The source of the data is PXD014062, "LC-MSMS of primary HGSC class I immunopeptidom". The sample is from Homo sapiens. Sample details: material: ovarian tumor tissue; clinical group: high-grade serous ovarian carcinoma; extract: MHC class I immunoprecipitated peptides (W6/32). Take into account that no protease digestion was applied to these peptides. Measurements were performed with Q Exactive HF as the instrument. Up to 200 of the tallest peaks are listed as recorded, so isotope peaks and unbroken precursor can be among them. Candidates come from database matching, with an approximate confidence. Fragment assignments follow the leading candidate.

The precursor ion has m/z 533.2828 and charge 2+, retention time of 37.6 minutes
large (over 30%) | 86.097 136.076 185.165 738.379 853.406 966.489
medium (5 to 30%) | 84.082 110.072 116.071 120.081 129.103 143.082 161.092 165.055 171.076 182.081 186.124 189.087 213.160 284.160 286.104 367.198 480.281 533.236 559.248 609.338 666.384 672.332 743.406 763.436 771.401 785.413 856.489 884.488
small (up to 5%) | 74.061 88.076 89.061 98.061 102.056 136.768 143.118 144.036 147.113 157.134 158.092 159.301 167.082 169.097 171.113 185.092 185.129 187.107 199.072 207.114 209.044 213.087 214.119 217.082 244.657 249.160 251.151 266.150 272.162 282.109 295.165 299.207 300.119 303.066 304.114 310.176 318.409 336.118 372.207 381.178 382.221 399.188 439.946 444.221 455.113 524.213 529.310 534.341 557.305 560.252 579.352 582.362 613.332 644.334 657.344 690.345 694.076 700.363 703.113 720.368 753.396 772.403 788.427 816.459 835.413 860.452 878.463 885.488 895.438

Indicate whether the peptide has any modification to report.
No, there is none to report.

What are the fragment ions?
[(86.10, "immonium L/I"), (102.06, "immonium E"), (136.08, "immonium Y"), (157.13, "int AL-CO"), (182.08, "y1"), (185.13, "int AL"), (185.17, "a2"), (213.16, "b2"), (272.16, "int SAL"), (295.17, "y2"), (310.18, "b3-H2O"), (444.22, "int ERSA"), (609.34, "y5"), (613.33, "b5"), (700.36, "b6"), (720.37, "y6-H2O"), (738.38, "y6"), (743.41, "a7"), (753.40, "b7-H2O"), (771.40, "b7"), (772.40, "b7 13C"), (853.41, "y7"), (856.49, "a8"), (884.49, "b8"), (885.49, "b8 13C"), (966.49, "y8")]

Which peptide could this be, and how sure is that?
VLDERSALY (99%)
Likely co-fragmented peptide: STDPSVLGKY/2 at m/z 533.77, with b2 189.09, b3 304.11, y3 367.20, y4 480.28, y5 579.35, y6 666.38, y7 763.44, y8 878.46